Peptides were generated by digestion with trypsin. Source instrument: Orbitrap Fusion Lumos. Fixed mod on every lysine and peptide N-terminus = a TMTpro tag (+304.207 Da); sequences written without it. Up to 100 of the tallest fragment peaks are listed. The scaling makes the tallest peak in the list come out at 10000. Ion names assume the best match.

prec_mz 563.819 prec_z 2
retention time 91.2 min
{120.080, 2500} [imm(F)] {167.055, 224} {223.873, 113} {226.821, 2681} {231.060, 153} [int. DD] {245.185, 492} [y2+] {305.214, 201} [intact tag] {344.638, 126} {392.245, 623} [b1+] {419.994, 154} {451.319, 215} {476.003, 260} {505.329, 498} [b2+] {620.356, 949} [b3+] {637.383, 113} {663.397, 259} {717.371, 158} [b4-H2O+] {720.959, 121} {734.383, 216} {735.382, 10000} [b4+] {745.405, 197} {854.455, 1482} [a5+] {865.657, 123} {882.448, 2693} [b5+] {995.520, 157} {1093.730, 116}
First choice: SLDDFLI (98%)
Chemical formula: C46[13C]7H84N8[15N]2O16
Explained intensity: 80%
Backbone bonds with an ion: 5 of 6
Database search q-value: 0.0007
Precursor neutral mass: 1125.623 Da
Order taken from the database: none